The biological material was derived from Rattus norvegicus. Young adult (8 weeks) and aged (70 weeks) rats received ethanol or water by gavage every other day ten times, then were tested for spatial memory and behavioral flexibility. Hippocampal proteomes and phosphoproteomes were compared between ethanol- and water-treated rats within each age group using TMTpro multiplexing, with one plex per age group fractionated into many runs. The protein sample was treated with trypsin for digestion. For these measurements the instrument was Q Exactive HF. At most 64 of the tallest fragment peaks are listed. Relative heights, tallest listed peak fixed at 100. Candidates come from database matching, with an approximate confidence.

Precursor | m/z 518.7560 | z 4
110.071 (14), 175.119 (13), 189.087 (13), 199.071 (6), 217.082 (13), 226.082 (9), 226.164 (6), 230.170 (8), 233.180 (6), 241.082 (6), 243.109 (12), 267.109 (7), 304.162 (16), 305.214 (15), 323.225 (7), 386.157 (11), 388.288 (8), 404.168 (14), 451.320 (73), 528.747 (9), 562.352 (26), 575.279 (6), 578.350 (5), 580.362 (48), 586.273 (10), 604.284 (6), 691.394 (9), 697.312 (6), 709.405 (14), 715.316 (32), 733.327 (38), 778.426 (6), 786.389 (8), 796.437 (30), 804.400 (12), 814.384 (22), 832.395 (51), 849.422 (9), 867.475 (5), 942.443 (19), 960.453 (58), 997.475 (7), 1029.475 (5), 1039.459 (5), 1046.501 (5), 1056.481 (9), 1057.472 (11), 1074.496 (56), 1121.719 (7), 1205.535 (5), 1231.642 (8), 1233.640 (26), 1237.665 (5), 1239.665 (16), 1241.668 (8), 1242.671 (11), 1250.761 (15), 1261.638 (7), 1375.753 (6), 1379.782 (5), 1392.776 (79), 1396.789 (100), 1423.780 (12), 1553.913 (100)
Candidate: EHHLSEVQNMASEEK(tmtpro)
P(correct): 0.99
Mods: a TMTpro tag on K15; Formula: C80[13C]7H139N23[15N]2O31S; Calculated mass: 2070.9965 Da; Error: -0.8 ppm; Matched intensity: 56%
Interpreted peaks:
y1	451.320
y1(2+)	226.164
y2	580.362
y3	709.405
y4	796.437
y5	867.475
b2	267.109
b3	404.168
b5	604.284
b6	733.327
b7	832.395
b8	960.453
b9	1074.496
b10	1205.535
y2-H2O	562.352
y3-H2O	691.394
y4-H2O	778.426
b3-H2O	386.157
b5-H2O	586.273
b6-H2O	715.316
b7-H2O	814.384
b8-H2O	942.443
b9-H2O	1056.481
b9-NH3	1057.472
b9-H2O(2+)	528.747
a7	804.400
a9	1046.501
internal-SE-CO	189.087
internal-SE-H2O	199.071
internal-SE	217.082
internal-QN	243.109
imm H	110.071
whole tag	305.214